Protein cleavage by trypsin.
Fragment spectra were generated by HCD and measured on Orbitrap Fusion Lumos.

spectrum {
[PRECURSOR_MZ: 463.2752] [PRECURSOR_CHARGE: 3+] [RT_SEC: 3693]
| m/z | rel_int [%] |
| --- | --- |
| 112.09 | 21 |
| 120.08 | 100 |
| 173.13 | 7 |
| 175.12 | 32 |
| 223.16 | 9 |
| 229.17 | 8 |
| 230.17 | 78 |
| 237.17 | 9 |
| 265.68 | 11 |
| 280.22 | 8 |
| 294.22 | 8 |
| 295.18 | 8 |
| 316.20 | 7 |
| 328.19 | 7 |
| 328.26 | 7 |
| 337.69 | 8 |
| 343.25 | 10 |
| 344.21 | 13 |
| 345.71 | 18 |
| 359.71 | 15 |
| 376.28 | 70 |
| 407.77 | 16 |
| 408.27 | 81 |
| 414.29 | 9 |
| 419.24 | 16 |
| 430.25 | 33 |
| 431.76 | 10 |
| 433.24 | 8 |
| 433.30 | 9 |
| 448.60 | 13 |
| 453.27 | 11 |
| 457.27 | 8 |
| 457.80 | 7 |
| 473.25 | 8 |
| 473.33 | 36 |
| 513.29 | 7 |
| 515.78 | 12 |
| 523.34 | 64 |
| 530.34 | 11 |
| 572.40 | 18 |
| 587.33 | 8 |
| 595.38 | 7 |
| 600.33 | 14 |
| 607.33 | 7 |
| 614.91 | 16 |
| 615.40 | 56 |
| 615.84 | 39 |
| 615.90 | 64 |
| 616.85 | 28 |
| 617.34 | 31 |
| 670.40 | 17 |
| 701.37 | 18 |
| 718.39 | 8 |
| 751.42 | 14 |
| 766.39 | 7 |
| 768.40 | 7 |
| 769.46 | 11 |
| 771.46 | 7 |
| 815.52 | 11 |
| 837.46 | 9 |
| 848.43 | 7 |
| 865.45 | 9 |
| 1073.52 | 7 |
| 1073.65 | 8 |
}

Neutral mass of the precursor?
Using (m/z − 1.00728) × 3, the mass is 1386.804 Da.

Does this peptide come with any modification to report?
Yes. Present: a TMT 6/10/11-plex tag on the N-terminus and a TMT 6/10/11-plex tag on K8.

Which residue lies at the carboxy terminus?
Lysine, written K.

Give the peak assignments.
* 376.28 = y1
* 523.34 = y2
* 670.40 = y3
* 771.46 = y4
* 530.34 = b3
* 617.34 = b4
* 718.39 = b5
* 359.71 = b5++
* 865.45 = b6
* 433.24 = b6++
* 513.29 = b3-NH3
* 600.33 = b4-NH3
* 701.37 = b5-NH3
* 848.43 = b6-NH3
* 457.27 = precursor-H2O+++
* 112.09 = imm. R-NH3
* 120.08 = imm. F
* 230.17 = tag ion

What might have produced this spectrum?
(+229.16)-RSGSTFFK(+229.16)
How sure: 0.99

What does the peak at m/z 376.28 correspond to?
m/z 376.28 is y1: the last residue (K), charge 1+.

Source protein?
Ferredoxin--NADP reductase (Synpcc7942_0978, Q31PL1), residues 41 to 48.

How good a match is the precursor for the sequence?
Against the calculated m/z of 463.2748, the error is +0.9 ppm.